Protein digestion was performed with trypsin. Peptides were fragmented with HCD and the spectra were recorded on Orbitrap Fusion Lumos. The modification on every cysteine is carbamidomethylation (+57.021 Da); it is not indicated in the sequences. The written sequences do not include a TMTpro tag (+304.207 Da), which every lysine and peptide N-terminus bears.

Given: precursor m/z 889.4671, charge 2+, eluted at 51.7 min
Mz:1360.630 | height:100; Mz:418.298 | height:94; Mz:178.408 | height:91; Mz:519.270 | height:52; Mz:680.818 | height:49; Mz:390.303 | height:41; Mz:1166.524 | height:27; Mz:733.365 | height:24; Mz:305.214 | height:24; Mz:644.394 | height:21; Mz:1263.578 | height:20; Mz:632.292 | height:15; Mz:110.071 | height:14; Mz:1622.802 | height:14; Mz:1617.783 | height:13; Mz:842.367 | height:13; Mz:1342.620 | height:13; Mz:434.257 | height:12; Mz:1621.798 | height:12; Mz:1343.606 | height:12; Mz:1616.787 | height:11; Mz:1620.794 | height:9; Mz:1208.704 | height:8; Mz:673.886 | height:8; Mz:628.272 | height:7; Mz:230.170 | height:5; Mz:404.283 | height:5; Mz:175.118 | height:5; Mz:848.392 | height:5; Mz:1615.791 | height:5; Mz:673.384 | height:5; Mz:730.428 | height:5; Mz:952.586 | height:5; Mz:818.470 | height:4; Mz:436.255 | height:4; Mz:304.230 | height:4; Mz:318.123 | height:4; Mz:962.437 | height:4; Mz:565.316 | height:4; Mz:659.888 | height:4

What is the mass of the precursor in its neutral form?
M = (m/z − 1.00728) × 2 = 1776.920 Da.

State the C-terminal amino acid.
Arginine (R)

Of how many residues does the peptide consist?
13 amino acid residues.

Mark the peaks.
m/z 175.118: y1
m/z 305.214: whole tag
m/z 318.123: y2-17
m/z 390.303: a1
m/z 418.298: b1
m/z 519.270: y4
m/z 628.272: internal-PPGFND
m/z 632.292: y11^2
m/z 680.818: y12^2
m/z 733.365: y6
m/z 848.392: y7
m/z 962.437: y8
m/z 1166.524: y10
m/z 1263.578: y11
m/z 1342.620: y12-18
m/z 1343.606: y12-17
m/z 1360.630: y12

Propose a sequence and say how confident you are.
LPPGFNDVDALCR
Posterior probability: 99%
Competing matches: none in contention

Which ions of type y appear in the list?
y1, y4, y6, y7, y8, y10, y11 and y12.

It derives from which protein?
Ribonucleoprotein PTB-binding 1 (RAVER1, Q8IY67), residues 228 to 240.